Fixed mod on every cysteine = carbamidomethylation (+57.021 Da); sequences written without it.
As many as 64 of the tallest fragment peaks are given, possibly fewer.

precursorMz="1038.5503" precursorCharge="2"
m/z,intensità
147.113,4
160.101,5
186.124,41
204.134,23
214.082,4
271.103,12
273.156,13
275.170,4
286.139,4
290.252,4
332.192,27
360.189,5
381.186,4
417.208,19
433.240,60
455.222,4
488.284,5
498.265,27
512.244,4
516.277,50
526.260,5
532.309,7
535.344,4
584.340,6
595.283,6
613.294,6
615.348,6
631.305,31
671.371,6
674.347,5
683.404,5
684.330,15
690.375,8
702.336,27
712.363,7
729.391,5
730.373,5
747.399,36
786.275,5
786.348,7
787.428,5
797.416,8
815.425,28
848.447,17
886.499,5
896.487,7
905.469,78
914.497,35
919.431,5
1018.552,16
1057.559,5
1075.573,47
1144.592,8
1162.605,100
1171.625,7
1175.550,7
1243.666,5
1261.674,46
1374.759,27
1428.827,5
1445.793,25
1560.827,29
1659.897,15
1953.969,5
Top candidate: GSSGKVDALVSGIGTGGTVTGAGK [0.99]
Molecular formula: C86H150N26O33
Calculated mass: 2075.0859 Da
Precursor mass error: +0.1 ppm
Share of listed intensity explained: 91%
Bonds covered: 18 of 23
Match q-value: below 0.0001
Source protein: Cysteine synthase (KK1_045877, A0A151QSJ5)
Observed mass: 2075.086 Da
Residues the ladder does not order: G1-K5, G17-T18
Peak annotations: 147.113 -> y1, 186.124 -> y2-H2O, 204.134 -> y2, 214.082 -> b3-H2O, 271.103 -> b4-H2O, 273.156 -> internal SGK, 275.170 -> y3, 286.139 -> internal VDA, 332.192 -> y4, 360.189 -> internal SSGK, 417.208 -> b5, 433.240 -> y5, 488.284 -> a6, 498.265 -> b6-H2O, 516.277 -> b6, 532.309 -> y6, 613.294 -> b7-H2O, 615.348 -> y7-H2O, 631.305 -> b7, 674.347 -> a8, 684.330 -> b8-H2O, 690.375 -> y8, 702.336 -> b8, 729.391 -> y9-H2O, 730.373 -> y9-NH3, 747.399 -> y9, 787.428 -> a9, 797.416 -> b9-H2O, 815.425 -> b9, 848.447 -> y10, 886.499 -> a10, 896.487 -> b10-H2O, 905.469 -> y11, 914.497 -> b10, 1018.552 -> y12, 1057.559 -> y13-H2O, 1075.573 -> y13, 1144.592 -> y14-H2O, 1162.605 -> y14, 1171.625 -> b13, 1243.666 -> y15-H2O, 1261.674 -> y15, 1374.759 -> y16, 1445.793 -> y17, 1560.827 -> y18, 1659.897 -> y19

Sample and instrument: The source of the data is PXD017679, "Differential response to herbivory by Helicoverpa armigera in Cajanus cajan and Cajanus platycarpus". The sample comes from Cajanus cajan. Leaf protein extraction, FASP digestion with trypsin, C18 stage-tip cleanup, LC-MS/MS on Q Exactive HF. Sample conditions: material: leaf. Enzyme used for proteolysis: trypsin. Data were collected on Q Exactive HF.